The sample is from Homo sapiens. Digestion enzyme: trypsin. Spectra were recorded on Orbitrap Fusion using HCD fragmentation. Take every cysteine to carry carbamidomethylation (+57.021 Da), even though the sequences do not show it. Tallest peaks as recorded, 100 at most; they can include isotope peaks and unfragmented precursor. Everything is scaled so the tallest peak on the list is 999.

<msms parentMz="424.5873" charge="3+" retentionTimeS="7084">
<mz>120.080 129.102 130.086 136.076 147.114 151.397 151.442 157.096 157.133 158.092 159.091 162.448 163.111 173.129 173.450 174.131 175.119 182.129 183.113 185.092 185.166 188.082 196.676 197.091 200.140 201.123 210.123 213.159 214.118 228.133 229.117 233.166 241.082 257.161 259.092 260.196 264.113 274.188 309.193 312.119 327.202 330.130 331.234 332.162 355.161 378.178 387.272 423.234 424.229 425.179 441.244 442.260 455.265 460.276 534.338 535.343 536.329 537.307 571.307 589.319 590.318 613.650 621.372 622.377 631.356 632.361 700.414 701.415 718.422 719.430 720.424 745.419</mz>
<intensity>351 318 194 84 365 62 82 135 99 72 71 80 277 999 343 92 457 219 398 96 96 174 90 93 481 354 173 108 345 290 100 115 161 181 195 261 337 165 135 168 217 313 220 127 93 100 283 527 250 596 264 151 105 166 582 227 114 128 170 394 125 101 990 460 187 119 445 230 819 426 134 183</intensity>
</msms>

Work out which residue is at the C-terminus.
Arginine [R].

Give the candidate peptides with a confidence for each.
- QVVNIPSFIVR | 99%

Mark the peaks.
120.080  immonium F
157.096  internal-PS-CO
158.092  y1-NH3
175.119  y1
185.092  internal-PS
185.166  internal-IV-CO
200.140  a2
210.123  b2-H2O
213.159  internal-IV
214.118  internal-VN
228.133  b2
257.161  y2-NH3
274.188  y2
309.193  b3-H2O
327.202  b3
332.162  internal-PSF
387.272  y3
441.244  b4
534.338  y4
535.343  y4+i
537.307  b5-NH3
621.372  y5
622.377  y5+i
700.414  y6-H2O
701.415  y6-H2O+i
718.422  y6
719.430  y6+i

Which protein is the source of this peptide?
Small ribosomal subunit protein uS4 (RPS9, P46781), residues 140 to 150.